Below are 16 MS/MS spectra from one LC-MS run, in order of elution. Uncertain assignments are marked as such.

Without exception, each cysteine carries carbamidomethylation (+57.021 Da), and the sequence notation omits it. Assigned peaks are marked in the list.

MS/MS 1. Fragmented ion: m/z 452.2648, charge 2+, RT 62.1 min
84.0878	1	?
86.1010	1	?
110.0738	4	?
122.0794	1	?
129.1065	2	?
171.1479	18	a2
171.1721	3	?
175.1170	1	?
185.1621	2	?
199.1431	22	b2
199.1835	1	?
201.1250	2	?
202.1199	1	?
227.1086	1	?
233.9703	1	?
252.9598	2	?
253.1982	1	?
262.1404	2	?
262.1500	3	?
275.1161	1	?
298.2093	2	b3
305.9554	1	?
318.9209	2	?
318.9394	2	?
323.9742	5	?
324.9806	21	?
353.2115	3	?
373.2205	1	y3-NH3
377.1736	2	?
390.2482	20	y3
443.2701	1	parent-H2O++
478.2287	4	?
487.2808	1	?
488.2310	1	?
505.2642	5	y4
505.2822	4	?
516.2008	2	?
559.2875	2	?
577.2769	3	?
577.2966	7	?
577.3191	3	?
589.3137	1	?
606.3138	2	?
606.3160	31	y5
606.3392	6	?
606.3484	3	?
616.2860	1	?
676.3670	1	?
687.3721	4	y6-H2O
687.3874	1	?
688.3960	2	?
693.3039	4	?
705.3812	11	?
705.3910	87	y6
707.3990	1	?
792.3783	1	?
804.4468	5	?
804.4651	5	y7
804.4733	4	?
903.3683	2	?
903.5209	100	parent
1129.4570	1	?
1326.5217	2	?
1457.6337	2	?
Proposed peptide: VVVTDSRK (confident)
Mods: none
Protein's organism: Helicobacter pylori

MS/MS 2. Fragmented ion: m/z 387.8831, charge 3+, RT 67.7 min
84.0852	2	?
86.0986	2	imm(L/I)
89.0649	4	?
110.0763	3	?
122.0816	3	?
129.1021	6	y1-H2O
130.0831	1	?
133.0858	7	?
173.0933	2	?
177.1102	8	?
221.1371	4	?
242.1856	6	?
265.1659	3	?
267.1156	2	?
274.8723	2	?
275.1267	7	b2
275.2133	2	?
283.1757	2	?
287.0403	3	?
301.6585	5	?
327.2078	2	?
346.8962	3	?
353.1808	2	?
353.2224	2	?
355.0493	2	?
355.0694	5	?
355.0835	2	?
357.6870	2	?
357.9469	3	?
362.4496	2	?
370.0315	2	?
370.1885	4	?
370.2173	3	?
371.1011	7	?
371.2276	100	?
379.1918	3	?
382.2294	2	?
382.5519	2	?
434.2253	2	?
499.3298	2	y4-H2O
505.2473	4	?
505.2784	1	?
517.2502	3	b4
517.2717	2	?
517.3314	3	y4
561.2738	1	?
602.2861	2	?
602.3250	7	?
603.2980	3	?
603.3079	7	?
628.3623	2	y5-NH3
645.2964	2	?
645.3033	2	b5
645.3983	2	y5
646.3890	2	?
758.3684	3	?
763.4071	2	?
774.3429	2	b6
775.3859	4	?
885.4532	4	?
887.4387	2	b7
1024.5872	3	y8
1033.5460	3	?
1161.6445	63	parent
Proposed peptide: HHLEQELKK (fairly confident)
Mods: none

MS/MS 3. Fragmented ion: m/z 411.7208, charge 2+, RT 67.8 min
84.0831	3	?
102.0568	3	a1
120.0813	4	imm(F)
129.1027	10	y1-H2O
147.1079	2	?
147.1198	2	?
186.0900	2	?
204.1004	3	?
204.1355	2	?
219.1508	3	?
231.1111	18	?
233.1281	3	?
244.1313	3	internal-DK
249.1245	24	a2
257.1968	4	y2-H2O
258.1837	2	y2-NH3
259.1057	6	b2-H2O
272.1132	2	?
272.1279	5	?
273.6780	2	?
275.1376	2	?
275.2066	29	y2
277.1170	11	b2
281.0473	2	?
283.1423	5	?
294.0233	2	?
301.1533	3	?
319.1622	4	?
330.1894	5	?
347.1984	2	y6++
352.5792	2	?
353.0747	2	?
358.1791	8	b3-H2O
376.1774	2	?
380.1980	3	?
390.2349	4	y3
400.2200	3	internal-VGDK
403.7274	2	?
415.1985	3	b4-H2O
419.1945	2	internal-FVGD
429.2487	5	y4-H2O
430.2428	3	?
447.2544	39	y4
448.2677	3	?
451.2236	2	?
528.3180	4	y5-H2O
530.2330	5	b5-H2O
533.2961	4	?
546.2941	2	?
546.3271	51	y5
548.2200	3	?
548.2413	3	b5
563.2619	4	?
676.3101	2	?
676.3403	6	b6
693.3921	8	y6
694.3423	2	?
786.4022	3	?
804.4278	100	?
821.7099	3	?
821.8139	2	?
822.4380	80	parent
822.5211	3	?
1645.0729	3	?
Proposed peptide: EFVGDKK (confident)
Mods: none

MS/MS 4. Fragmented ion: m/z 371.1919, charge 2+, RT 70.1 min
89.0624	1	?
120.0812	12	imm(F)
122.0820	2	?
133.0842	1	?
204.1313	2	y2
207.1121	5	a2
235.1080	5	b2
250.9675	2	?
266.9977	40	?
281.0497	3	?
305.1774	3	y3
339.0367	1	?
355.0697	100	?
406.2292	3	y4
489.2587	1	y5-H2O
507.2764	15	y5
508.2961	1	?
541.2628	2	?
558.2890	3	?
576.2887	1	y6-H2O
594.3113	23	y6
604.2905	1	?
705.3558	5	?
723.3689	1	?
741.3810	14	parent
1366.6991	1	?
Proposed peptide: FSTTTGK (confident)
Mods: none

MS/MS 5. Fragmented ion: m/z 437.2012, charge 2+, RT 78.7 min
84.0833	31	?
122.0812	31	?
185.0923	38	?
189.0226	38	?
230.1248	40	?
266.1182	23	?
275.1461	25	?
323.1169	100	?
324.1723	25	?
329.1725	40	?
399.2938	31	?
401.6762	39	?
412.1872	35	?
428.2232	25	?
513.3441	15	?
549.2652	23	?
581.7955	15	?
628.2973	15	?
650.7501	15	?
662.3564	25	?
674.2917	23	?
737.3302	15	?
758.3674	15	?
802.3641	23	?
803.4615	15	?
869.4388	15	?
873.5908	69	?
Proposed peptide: no reliable match

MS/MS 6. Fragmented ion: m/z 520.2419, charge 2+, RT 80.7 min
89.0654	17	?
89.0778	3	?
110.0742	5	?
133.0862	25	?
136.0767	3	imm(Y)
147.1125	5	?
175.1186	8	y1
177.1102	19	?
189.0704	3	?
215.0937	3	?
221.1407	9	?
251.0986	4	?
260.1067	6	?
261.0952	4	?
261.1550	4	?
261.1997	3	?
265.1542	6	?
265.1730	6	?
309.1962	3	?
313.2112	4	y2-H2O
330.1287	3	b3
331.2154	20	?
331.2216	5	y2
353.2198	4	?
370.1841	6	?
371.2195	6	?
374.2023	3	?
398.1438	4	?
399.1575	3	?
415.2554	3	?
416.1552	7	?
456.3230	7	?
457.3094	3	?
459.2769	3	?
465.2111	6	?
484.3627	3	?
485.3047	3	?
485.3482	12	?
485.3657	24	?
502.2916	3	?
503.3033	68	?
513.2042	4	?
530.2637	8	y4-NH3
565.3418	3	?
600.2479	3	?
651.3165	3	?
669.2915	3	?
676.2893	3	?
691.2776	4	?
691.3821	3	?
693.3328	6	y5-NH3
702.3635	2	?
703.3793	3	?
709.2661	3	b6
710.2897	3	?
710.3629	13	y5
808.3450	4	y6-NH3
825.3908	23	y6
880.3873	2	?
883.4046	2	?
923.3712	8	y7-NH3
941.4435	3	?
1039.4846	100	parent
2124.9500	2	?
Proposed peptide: VDDYTDRR (fairly confident)
Mods: none
Protein's organism: Helicobacter pylori

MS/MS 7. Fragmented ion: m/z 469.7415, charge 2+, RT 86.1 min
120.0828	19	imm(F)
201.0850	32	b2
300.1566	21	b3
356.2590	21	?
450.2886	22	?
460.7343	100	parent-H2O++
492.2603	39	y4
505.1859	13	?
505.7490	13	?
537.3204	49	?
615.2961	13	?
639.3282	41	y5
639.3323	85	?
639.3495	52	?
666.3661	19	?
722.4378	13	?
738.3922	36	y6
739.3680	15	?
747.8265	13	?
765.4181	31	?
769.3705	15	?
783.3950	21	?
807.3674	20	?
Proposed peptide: EAVFGCKK (fairly confident)
Mods: only the fixed ones
Protein's organism: Helicobacter pylori

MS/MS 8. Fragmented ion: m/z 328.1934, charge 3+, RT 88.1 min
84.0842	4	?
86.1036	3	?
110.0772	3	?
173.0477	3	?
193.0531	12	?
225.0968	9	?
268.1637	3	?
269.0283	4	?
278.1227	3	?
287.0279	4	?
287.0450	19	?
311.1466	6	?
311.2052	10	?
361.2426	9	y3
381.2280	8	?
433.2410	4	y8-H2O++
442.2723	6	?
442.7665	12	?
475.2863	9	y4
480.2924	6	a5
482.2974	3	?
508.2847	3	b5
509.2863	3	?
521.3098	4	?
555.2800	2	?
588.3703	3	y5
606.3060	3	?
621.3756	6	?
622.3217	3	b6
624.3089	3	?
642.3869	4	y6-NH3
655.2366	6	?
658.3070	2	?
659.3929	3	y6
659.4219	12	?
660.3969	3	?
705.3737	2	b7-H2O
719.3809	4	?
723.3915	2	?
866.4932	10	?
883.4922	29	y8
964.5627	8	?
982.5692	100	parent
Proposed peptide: VSHAINTLK (confident)
Mods: none

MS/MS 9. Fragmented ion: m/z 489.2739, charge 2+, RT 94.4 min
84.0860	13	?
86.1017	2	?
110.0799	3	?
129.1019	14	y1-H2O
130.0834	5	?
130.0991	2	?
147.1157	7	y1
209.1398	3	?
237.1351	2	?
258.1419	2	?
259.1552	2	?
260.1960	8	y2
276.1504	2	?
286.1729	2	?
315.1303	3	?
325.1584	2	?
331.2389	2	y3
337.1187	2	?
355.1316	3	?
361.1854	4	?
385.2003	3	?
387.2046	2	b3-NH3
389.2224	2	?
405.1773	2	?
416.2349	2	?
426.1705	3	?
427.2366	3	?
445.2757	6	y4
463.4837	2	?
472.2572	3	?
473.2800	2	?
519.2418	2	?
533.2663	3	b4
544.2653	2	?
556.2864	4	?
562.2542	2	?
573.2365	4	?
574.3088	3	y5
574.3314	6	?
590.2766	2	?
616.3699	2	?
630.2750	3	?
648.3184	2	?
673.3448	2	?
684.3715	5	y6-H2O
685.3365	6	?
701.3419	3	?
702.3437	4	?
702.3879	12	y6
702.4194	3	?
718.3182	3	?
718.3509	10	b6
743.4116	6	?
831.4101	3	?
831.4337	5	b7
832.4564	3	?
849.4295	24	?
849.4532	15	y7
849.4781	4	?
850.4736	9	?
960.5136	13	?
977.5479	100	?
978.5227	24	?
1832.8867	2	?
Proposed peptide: KFQENALK (confident)
Mods: none

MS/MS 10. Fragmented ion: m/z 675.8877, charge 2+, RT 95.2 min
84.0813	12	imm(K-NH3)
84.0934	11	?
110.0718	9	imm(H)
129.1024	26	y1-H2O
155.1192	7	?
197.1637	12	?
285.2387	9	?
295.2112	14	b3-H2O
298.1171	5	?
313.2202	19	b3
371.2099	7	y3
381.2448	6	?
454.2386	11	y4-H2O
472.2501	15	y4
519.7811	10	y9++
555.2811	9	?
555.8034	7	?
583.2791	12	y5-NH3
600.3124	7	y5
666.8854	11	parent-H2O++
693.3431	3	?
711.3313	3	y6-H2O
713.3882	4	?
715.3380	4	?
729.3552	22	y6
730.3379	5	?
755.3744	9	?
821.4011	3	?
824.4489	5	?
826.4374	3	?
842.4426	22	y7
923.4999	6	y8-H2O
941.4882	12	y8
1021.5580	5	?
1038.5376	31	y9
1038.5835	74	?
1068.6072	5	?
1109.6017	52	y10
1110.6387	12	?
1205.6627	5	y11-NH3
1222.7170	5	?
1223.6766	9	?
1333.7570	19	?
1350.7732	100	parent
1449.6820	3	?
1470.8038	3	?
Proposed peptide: KIAPVIEQTSHK (confident)
Mods: none
Protein's organism: Helicobacter pylori

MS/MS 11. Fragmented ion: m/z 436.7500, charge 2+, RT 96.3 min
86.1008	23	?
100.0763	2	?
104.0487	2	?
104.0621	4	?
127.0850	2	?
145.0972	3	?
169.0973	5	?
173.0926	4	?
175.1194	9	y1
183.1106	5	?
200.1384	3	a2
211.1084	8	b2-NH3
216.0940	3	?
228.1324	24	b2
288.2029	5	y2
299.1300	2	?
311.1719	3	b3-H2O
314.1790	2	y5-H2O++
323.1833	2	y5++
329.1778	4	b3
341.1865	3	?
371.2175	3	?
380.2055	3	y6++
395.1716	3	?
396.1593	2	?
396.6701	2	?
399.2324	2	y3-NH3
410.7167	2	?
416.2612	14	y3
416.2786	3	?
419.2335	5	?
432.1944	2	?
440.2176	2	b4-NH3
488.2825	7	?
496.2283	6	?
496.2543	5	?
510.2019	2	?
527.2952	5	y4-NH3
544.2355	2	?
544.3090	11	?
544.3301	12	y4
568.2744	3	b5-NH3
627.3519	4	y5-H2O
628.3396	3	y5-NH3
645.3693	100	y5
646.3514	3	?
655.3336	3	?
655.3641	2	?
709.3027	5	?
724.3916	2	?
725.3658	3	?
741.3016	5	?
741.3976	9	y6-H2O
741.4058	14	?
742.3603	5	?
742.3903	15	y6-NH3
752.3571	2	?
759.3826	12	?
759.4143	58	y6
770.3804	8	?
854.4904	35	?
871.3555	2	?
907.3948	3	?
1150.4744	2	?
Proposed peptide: INTQQIR (confident)
Mods: none
Protein's organism: Helicobacter pylori

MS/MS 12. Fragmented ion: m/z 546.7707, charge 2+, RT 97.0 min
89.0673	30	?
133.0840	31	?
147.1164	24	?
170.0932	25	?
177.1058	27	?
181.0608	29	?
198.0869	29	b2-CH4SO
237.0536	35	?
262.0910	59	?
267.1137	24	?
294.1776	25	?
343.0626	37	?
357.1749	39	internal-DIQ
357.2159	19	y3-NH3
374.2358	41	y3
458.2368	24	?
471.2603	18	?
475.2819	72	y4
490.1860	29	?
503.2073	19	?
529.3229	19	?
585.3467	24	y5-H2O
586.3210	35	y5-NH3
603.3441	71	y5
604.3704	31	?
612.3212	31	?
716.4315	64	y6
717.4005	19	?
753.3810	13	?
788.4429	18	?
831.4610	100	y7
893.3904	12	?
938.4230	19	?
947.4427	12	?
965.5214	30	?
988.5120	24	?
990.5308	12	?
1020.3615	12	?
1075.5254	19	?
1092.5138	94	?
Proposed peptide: NM(+15.99)DIQTQVK (confident)
Mods: oxidation on M2
Protein's organism: Helicobacter pylori

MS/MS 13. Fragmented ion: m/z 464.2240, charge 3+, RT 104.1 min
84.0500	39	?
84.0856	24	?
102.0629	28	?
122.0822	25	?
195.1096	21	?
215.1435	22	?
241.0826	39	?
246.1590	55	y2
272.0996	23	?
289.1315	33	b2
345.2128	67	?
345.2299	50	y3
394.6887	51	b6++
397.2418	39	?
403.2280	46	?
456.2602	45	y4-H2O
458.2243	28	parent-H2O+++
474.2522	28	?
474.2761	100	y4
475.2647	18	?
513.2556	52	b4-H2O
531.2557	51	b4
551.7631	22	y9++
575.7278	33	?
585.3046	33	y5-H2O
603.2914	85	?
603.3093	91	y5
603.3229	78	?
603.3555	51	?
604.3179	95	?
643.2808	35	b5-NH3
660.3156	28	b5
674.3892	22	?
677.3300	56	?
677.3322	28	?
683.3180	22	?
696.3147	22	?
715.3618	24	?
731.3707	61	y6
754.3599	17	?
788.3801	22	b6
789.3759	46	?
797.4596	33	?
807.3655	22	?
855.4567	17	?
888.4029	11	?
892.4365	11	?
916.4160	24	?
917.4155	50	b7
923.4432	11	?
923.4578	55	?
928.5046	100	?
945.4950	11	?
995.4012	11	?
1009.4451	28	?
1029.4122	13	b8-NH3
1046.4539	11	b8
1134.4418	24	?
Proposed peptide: CKIEEQEEVAR (confident)
Mods: only the fixed ones
Protein's organism: Helicobacter pylori

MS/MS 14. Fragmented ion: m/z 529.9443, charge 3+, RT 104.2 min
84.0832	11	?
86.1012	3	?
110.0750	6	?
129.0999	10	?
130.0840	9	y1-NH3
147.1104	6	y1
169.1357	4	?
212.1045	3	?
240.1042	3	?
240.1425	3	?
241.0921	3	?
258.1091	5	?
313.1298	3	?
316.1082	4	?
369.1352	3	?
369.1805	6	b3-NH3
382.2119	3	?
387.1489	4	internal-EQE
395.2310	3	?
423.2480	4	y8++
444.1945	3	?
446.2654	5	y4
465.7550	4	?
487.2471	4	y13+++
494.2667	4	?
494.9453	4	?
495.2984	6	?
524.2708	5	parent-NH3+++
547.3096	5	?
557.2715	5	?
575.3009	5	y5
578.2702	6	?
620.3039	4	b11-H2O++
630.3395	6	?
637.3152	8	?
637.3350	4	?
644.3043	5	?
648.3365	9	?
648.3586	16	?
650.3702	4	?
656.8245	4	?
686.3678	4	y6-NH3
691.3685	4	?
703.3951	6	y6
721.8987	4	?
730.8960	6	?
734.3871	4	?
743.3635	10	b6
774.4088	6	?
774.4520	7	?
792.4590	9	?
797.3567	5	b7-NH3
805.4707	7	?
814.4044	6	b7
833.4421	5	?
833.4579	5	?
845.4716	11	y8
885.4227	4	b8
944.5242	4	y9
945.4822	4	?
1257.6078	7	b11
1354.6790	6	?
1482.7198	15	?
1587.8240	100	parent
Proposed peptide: KEQEEVAAKEDALK (confident)
Mods: none

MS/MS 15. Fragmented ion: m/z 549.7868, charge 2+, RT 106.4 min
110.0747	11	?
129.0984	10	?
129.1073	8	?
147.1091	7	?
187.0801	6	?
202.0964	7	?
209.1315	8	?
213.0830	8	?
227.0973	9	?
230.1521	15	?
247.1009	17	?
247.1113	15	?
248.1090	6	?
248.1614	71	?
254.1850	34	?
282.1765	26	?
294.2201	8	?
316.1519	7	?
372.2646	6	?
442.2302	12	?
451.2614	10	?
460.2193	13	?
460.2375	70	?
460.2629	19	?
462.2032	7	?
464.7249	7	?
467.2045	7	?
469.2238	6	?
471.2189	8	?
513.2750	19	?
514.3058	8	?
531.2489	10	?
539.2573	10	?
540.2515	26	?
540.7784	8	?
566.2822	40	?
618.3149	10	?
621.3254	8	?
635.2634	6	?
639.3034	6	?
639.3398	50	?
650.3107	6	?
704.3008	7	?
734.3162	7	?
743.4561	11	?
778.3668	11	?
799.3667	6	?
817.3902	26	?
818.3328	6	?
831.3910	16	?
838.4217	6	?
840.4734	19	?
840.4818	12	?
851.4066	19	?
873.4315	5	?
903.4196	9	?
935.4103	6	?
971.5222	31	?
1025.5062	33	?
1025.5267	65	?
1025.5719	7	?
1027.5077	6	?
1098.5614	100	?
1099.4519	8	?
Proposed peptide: no reliable match

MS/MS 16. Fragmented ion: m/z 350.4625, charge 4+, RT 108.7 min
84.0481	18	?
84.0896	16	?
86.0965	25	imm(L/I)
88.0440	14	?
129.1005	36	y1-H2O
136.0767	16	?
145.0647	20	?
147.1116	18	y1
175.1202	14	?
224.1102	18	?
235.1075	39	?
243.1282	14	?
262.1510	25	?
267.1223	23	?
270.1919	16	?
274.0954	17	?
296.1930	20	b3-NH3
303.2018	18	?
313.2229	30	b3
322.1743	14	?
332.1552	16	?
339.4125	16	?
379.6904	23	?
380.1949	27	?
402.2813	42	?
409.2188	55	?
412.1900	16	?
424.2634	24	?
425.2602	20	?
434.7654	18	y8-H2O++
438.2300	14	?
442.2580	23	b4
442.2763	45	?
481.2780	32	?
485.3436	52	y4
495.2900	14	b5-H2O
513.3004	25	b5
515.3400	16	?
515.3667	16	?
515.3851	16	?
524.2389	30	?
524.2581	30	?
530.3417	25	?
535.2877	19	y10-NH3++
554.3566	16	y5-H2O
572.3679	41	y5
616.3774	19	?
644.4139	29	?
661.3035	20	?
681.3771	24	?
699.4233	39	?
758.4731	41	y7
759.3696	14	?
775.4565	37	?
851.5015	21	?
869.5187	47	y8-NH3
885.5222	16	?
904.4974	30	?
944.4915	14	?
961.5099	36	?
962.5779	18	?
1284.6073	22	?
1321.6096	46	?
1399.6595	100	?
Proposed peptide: KAIEAQSVSPLKK (confident)
Mods: none

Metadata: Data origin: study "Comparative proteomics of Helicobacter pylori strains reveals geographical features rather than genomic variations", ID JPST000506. Sample details: organism: Helicobacter pylori. Digestion of the proteins employed trypsin.